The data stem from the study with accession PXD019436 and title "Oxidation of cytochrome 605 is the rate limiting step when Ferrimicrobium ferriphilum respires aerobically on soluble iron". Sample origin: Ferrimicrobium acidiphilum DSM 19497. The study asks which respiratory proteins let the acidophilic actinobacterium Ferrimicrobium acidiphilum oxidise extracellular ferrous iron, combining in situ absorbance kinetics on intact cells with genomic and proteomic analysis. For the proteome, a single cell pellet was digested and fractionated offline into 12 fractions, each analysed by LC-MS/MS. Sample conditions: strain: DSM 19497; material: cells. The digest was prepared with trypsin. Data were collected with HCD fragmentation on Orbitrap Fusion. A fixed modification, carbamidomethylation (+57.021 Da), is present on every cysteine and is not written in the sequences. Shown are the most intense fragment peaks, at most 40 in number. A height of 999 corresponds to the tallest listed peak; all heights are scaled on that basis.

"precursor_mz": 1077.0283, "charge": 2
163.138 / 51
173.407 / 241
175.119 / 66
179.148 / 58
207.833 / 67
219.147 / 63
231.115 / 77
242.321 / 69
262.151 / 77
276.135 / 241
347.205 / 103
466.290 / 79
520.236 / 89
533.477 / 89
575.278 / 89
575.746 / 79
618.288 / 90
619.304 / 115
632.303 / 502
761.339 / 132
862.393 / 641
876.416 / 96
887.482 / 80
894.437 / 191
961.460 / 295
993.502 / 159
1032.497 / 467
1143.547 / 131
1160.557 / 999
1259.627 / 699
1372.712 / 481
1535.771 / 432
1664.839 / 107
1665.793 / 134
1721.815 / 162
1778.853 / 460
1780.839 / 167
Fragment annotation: 175.119 (y1 +R), 262.151 (y2 +S), 575.278 (y5 +PSE), 632.303 (y6 +G), 761.339 (y7 +E), 862.393 (y8 +T), 961.460 (y9 +V), 1032.497 (y10 +A), 1160.557 (y11 +Q), 1259.627 (y12 +V), 1372.712 (y13 +L), 1535.771 (y14 +Y), 1721.815 (y16 +GE), 1778.853 (y17 +G), 276.135 (b3 +GAF), 618.288 (b7), 894.437 (b9 +YL), 993.502 (b10 +V), 876.416 (b9-18)
Call: GAFVGGEYLVQAVTEGPSESR
Confidence in the match: 99%
Chemical formula: C94H145N25O33; Precursor error: -0.7 ppm; Intensity explained: 78%; Bonds covered: 15 of 20; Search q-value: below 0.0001; Protein's organism: Ferrimicrobium acidiphilum; Observed mass: 2152.042 Da; Stretches of unproven order: G1-F3, G6-E7, P17-E19